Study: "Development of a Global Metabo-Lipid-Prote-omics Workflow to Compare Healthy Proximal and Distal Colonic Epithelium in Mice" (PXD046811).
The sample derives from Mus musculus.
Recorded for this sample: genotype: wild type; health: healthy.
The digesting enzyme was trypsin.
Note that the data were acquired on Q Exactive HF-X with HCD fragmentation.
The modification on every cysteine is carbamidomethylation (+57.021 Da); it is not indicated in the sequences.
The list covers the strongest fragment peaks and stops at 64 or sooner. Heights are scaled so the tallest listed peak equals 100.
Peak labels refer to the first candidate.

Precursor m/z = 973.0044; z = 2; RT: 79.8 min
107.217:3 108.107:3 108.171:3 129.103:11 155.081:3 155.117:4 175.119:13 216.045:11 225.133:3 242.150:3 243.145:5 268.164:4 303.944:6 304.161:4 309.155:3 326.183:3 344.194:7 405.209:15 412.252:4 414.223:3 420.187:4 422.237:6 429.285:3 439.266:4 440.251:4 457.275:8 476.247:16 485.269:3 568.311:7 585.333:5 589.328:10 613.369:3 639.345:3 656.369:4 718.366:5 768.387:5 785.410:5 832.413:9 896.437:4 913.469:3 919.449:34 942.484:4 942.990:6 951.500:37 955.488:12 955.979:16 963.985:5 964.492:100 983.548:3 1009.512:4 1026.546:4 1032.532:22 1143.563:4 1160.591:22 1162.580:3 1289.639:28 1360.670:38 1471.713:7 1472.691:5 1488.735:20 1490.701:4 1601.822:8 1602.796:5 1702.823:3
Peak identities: {"175.119": "y1", "304.161": "y2", "405.209": "y3", "476.247": "y4", "589.328": "y5", "718.366": "y6", "832.413": "y7", "919.449": "y8", "1032.532": "y9", "1160.591": "y10", "1289.639": "y11", "1360.670": "y12", "1488.735": "y13", "1601.822": "y14", "243.145": "b2", "344.194": "b3", "457.275": "b4", "585.333": "b5", "656.369": "b6", "785.410": "b7", "913.469": "b8", "1026.546": "b9", "1143.563": "y10-NH3", "1471.713": "y13-NH3", "225.133": "b2-H2O", "326.183": "b3-H2O", "439.266": "b4-H2O", "440.251": "b4-NH3", "568.311": "b5-NH3", "639.345": "b6-NH3", "768.387": "b7-NH3", "896.437": "b8-NH3", "1009.512": "b9-NH3", "429.285": "a4", "963.985": "parent-H2O(2+)", "964.492": "parent-NH3(2+)", "242.150": "internal-LQ"}
Peptide call: [+43.0058]-KATLQAEQLSNELATER - probable, 85%
Molecular formula: C80H137N25O31
Precursor mass error: +1.5 ppm
Matched intensity: 72%
Bonds covered: 15 of 16
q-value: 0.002
Organism: Mus musculus
Measured neutral mass: 1943.994 Da
Stretches of unproven order: K1-A2